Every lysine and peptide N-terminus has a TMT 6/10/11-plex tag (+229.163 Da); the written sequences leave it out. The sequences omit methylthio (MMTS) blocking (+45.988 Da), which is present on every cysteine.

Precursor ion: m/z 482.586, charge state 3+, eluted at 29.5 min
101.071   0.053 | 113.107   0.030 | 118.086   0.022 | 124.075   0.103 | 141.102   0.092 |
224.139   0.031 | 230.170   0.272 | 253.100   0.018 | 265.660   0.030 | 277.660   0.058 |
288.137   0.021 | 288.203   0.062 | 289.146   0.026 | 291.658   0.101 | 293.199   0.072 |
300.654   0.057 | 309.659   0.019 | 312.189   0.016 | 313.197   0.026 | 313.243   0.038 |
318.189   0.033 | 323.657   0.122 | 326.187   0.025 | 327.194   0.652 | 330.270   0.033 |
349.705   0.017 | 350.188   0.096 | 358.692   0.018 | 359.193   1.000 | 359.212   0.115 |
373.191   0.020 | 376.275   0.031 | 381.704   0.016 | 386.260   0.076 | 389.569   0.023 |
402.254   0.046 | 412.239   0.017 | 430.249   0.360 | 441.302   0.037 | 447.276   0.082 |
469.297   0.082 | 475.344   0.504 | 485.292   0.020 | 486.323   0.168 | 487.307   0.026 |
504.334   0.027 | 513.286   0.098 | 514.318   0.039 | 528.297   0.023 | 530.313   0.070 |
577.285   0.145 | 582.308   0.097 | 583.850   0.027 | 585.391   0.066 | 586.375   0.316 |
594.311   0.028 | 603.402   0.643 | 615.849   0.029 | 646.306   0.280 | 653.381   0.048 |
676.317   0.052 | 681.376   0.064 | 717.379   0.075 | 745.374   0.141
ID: EAM[+15.9949]S[+79.9663]VQKV
ID confidence: 99%
PTMs: oxidation on M3 and phosphorylation on S4
Intensity explained: 44%
Bonds covered: 6 of 7
Protein: NADP-dependent malic enzyme, mitochondrial (Me3, Q8BMF3)
Explained peaks:
101.071   0.053 (immonium Q) | 113.107   0.030 (unassigned) | 118.086   0.022 (y1) | 124.075   0.103 (unassigned) | 141.102   0.092 (unassigned) |
224.139   0.031 (unassigned) | 230.170   0.272 (tag ion) | 253.100   0.018 (unassigned) | 265.660   0.030 (unassigned) | 277.660   0.058 (unassigned) |
288.137   0.021 (unassigned) | 288.203   0.062 (unassigned) | 289.146   0.026 (unassigned) | 291.658   0.101 (unassigned) | 293.199   0.072 (unassigned) |
300.654   0.057 (unassigned) | 309.659   0.019 (unassigned) | 312.189   0.016 (unassigned) | 313.197   0.026 (unassigned) | 313.243   0.038 (unassigned) |
318.189   0.033 (unassigned) | 323.657   0.122 (unassigned) | 326.187   0.025 (unassigned) | 327.194   0.652 (unassigned) | 330.270   0.033 (unassigned) |
349.705   0.017 (unassigned) | 350.188   0.096 (unassigned) | 358.692   0.018 (unassigned) | 359.193   1.000 (unassigned) | 359.212   0.115 (b1) |
373.191   0.020 (unassigned) | 376.275   0.031 (unassigned) | 381.704   0.016 (unassigned) | 386.260   0.076 (unassigned) | 389.569   0.023 (unassigned) |
402.254   0.046 (a2) | 412.239   0.017 (b2-18) | 430.249   0.360 (b2) | 441.302   0.037 (unassigned) | 447.276   0.082 (unassigned) |
469.297   0.082 (unassigned) | 475.344   0.504 (y2) | 485.292   0.020 (unassigned) | 486.323   0.168 (unassigned) | 487.307   0.026 (unassigned) |
504.334   0.027 (unassigned) | 513.286   0.098 (b3-64) | 514.318   0.039 (unassigned) | 528.297   0.023 (unassigned) | 530.313   0.070 (unassigned) |
577.285   0.145 (b3) | 582.308   0.097 (unassigned) | 583.850   0.027 (unassigned) | 585.391   0.066 (y3-18) | 586.375   0.316 (y3-17) |
594.311   0.028 (unassigned) | 603.402   0.643 (y3) | 615.849   0.029 (b7-98^2+) | 646.306   0.280 (b4-98) | 653.381   0.048 (unassigned) |
676.317   0.052 (unassigned) | 681.376   0.064 (unassigned) | 717.379   0.075 (unassigned) | 745.374   0.141 (b5-98)

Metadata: Species sampled: Mus musculus. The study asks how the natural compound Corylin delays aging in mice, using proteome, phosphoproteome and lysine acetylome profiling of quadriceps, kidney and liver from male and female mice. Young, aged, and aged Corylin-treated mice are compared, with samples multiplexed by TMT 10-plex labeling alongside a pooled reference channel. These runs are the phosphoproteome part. Recorded for this sample: strain: C57BL/6J; material: quadriceps muscle; extract: TiO2 phosphopeptide enrichment (acetyl-lysine flow-through); sex: female; mixed groups: young, aged, aged + Corylin, pooled reference. Peptides were produced with trypsin as the protease. Spectrometer: Orbitrap Fusion Lumos.